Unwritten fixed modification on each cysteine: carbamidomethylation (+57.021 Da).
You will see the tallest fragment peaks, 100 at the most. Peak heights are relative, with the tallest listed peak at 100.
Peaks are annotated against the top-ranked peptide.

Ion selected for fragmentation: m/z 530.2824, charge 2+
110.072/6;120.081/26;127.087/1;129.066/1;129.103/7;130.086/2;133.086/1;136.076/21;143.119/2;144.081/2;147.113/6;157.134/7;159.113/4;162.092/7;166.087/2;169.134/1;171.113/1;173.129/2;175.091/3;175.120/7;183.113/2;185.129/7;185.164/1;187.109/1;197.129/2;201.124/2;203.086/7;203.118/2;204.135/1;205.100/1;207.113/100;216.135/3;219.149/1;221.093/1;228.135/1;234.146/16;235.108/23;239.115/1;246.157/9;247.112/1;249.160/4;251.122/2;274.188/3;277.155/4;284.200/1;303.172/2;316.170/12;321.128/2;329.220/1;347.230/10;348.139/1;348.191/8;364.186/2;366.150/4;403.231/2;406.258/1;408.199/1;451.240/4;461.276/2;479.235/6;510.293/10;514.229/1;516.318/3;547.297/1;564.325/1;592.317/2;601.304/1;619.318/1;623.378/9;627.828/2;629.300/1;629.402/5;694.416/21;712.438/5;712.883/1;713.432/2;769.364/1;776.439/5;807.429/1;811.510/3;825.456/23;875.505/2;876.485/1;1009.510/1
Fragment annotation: 147.113 -> y1 +K, 234.146 -> y2 +S, 347.230 -> y3 +L, 510.293 -> y4 +Y, 623.378 -> y5 +L, 694.416 -> y6 +A, 825.456 -> y7 +M, 235.108 -> b2 +SF, 366.150 -> b3 +M, 129.103 -> y1-H2O, 130.086 -> y1-NH3, 216.135 -> y2-H2O, 329.220 -> y3-H2O, 348.139 -> b3-H2O, 207.113 -> a2, 157.134 -> internal-AL-CO, 173.129 -> internal-LS-CO, 175.091 -> internal-MA-CO, 183.113 -> internal-LS-H2O, 185.129 -> internal-AL, 201.124 -> internal-LS, 203.086 -> internal-MA, 249.160 -> internal-LY-CO, 277.155 -> internal-LY, 316.170 -> internal-MAL, 348.191 -> internal-ALY, 364.186 -> internal-YLS, 461.276 -> internal-ALYL, 479.235 -> internal-MALY, 120.081 -> imm F, 136.076 -> imm Y
Best candidate: SFMALYLSK
Match confidence: 0.99
Mods: none
Chemical formula: C50H78N10O13S
Calculated monoisotopic mass: 1058.5471 Da
Precursor error: +3.0 ppm
Bond coverage: 7 of 8
Peptide ends: one end was not made by the enzyme
Stretches of unproven order: S1-F2

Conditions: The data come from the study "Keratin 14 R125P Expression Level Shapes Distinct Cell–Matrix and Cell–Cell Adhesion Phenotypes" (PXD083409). The specimen is from Homo sapiens. Conditions of this sample: material: integrin adhesion complexes from keratinocytes; time: 72 h culture; extract: DTBP-crosslinked integrin adhesion complex isolation, in-gel trypsin digestion. Proteolysis was carried out with trypsin. Run on Q Exactive HF.